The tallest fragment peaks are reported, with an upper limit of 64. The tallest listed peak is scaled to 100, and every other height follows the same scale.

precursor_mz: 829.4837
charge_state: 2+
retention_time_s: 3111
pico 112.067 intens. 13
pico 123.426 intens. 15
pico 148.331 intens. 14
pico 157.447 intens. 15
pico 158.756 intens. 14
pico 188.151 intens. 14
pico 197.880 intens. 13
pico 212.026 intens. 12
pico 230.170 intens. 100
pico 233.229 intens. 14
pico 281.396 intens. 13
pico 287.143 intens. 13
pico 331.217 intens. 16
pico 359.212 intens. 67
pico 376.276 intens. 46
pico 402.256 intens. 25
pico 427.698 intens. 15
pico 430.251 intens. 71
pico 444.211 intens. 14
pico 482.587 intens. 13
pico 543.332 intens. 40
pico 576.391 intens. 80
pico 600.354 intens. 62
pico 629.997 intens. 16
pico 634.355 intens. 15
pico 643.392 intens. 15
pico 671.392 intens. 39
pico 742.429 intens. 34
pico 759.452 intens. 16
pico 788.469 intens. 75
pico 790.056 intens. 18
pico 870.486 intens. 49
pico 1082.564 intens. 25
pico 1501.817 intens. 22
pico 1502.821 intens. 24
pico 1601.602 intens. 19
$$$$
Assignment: (tmt)-EALGAAQPDSLK(tmt), very high
Mass error: +4.6 ppm
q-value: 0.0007
Protein match: Cullin associated and neddylation dissociated 2 (putative) (CAND2, A0A5F9DT47)
Neutral mass: 1656.953 Da
Stretches of unproven order: P8-D9, S10-L11
Marked peaks:
- 376.276: y1
- 576.391: y3
- 788.469: y5
- 359.212: b1
- 430.251: b2
- 543.332: b3
- 600.354: b4
- 671.392: b5
- 742.429: b6
- 870.486: b7
- 1082.564: b9
- 331.217: a1
- 402.256: a2
- 643.392: a5
- 230.170: intact tag

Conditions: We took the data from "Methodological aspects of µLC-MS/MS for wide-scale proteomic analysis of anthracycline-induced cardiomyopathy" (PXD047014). Sample species: Oryctolagus cuniculus. Recorded for this sample: strain: New Zealand White; material: left ventricular myocardium; tmt channels: daunorubicin-treated and saline control, 3 animals each. Enzyme: trypsin. Tandem mass spectra were obtained on Q Exactive by means of HCD fragmentation.